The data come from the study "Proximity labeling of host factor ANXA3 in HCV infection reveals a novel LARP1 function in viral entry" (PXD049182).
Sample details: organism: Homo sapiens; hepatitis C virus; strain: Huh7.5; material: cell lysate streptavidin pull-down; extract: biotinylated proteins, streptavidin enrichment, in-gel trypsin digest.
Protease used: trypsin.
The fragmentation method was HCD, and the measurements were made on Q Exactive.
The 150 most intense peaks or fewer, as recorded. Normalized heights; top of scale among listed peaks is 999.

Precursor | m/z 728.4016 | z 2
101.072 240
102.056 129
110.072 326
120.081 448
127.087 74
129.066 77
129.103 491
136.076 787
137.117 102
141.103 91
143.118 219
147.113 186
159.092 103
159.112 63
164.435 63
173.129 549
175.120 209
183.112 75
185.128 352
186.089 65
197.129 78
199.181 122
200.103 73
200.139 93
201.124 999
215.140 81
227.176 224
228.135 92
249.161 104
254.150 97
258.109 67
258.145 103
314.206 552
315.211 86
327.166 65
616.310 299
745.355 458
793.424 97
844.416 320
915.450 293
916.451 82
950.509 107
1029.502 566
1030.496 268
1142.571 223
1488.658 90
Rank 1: SLLINAVEASC(cam)IR(+10)
Assignment confidence: 0.99
PTMs: carbamidomethylation on C11 and a heavy SILAC label on R13; Molecular formula: C55[13C]6H108N14[15N]4O20S; Calculated mass: 1454.7791 Da; Precursor mass error: +6.6 ppm; Share of listed intensity explained: 57%; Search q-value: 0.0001
Annotated peaks: [(201.124, "b2"), (1029.502, "y9"), (314.206, "b3"), (173.129, "a2"), (745.355, "y6"), (185.128, "y1"), (844.416, "y7"), (616.310, "y5"), (915.450, "y8"), (1030.496, "y9 iso1"), (227.176, "internal LL"), (1142.571, "y10"), (102.056, "immonium E"), (199.181, "internal LL-28"), (200.139, "internal IN-28"), (228.135, "internal IN"), (315.211, "b3 iso1"), (916.451, "y8 iso1"), (183.112, "b2-18"), (186.089, "internal NA")]